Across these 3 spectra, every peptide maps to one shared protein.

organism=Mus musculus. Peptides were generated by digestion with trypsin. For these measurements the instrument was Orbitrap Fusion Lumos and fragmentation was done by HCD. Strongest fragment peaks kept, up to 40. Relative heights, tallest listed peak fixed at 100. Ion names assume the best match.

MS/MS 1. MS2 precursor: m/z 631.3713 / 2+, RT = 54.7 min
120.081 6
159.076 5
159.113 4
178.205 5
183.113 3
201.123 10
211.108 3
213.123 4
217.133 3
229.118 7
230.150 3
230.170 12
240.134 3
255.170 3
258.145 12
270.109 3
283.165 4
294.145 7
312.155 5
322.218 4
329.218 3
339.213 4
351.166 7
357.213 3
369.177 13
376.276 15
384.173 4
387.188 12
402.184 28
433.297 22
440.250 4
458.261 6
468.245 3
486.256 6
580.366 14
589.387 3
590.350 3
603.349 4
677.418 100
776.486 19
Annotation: 376.276 -> y1, 433.297 -> y2, 580.366 -> y3, 677.418 -> y4, 776.486 -> y5, 229.118 -> b2, 387.188 -> b4, 486.256 -> b5, 211.108 -> b2-H2O, 312.155 -> b3-H2O, 369.177 -> b4-H2O, 468.245 -> b5-H2O, 201.123 -> a2, 458.261 -> a5, 159.076 -> internal TG, 240.134 -> internal VTG-H2O, 258.145 -> internal VTG, 357.213 -> internal VTGV, 120.081 -> Imm-F, 230.170 -> whole tag
Leading candidate: EVTGVVPFGK(+229.16) - secure

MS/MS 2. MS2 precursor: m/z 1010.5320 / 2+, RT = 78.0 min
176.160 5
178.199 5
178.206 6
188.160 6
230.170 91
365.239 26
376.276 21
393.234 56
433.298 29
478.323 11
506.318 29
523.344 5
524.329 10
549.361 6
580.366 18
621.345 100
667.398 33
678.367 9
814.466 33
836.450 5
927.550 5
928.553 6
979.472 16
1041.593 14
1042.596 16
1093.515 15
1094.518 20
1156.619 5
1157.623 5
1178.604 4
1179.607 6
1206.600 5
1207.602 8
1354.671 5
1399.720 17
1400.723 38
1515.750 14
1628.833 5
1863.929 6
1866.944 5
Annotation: 376.276 -> y1, 433.298 -> y2, 580.366 -> y3, 667.398 -> y4, 814.466 -> y5, 927.550 -> y6, 1041.593 -> y7, 1156.619 -> y8, 1399.720 -> y10, 393.234 -> b1, 506.318 -> b2, 621.345 -> b3, 678.367 -> b4, 979.472 -> b6, 1093.515 -> b7, 1206.600 -> b8, 365.239 -> a1, 478.323 -> a2, 1178.604 -> a8, 230.170 -> whole tag, 928.553 -> y6 isotope, 1042.596 -> y7 isotope, 1094.518 -> b7 isotope, 1157.623 -> y8 isotope, 1179.607 -> a8 isotope
Leading candidate: (+229.16)-YLN(+0.98)GWDNIFSFGK(+229.16) - secure

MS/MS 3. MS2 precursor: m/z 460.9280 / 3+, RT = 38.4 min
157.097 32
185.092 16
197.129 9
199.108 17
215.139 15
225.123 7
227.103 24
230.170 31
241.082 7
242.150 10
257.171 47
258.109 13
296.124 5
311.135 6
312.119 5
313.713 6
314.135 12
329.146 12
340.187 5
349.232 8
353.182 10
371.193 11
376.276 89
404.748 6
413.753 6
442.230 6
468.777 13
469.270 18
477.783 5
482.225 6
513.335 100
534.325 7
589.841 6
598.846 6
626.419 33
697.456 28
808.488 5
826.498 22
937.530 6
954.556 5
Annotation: 376.276 -> y1, 513.335 -> y2, 257.171 -> y2++, 626.419 -> y3, 313.713 -> y3++, 697.456 -> y4, 349.232 -> y4++, 826.498 -> y5, 413.753 -> y5++, 954.556 -> y6, 477.783 -> y6++, 534.325 -> y7++, 598.846 -> y8++, 185.092 -> b2, 314.135 -> b3, 808.488 -> y5-H2O, 404.748 -> y5-H2O++, 937.530 -> y6-NH3, 468.777 -> y6-H2O++, 469.270 -> y6-NH3++, 589.841 -> y8-H2O++, 296.124 -> b3-H2O, 157.097 -> a2, 199.108 -> internal PE-CO, 227.103 -> internal PE, 242.150 -> internal IQ, 258.109 -> internal QE, 311.135 -> internal QEA-H2O, 329.146 -> internal QEA, 340.187 -> internal PEI, 353.182 -> internal EIQ-H2O, 371.193 -> internal EIQ, 442.230 -> internal IQEA, 230.170 -> whole tag
Leading candidate: SPEIQEALHK(+229.16) - secure

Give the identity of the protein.
Sterol 26-hydroxylase, mitochondrial (Cyp27a1, Q9DBG1).

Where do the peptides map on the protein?
YLNGWDNIFSFGK (273-285), SPEIQEALHK (356-365), EVTGVVPFGK (366-375).

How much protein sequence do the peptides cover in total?
That is 33 of 533 residues, so 6%.